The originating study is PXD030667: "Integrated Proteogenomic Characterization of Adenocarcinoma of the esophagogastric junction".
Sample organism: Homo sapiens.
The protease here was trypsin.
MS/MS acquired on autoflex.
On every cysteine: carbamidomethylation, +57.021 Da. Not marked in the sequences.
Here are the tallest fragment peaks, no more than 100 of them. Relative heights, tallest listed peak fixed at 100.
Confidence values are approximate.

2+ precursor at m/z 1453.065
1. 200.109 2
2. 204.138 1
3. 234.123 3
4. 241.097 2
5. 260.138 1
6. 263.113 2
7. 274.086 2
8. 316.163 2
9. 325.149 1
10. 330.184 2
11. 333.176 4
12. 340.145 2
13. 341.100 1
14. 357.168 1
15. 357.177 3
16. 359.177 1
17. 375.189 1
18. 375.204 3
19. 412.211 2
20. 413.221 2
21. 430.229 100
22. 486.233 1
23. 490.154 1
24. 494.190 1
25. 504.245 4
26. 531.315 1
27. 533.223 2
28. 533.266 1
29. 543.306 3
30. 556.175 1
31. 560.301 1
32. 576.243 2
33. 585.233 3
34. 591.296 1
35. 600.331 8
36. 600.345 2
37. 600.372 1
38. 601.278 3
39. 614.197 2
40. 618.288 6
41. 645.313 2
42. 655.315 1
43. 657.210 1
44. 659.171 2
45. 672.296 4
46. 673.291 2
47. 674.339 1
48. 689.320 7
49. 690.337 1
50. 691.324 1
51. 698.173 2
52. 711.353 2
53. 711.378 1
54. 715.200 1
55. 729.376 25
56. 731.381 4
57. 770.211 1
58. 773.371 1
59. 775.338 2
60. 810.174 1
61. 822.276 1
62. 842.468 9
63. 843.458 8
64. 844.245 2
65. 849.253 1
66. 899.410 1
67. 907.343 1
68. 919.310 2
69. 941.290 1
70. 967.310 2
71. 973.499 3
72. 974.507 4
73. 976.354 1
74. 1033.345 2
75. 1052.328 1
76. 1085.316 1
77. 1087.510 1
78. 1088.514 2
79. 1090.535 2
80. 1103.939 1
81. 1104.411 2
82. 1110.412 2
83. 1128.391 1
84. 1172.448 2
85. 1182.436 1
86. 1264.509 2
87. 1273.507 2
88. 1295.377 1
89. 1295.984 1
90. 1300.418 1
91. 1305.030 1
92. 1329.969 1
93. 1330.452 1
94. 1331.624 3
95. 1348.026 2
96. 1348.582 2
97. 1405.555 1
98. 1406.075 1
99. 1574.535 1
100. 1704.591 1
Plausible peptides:
1) NFLENADDS(ph)DEDEENDMIEGIPEGK (very high)
Mods: phosphorylation on S9; Formula: C115H174N29O55PS; Calculated monoisotopic mass: 2904.1168 Da; Backbone bonds with an ion: 15 of 24; Protein: Striatin-3 (STRN3, Q13033); Protein positions: 249-273; Protein's organism: Homo sapiens; Specificity: one end was not made by the enzyme
What each peak is:
430.229 → y_4
729.376 → y_7
842.468 → y_8
600.331 → y_6
689.320 → b_6
618.288 → b_5
672.296 → b_6-NH3
333.176 → y_3
504.245 → b_4
974.507 → y_9 isotope
375.204 → b_3
973.499 → y_9
357.177 → int LEN
543.306 → y_5
1331.624 → y_12
234.123 → a_2
1088.514 → y_10
1273.507 → y_23-H3PO4++
412.211 → y_4-H2O
486.233 → b_4-H2O
204.138 → y_2
711.378 → y_7-H2O
1330.452 → b_11
1574.535 → b_13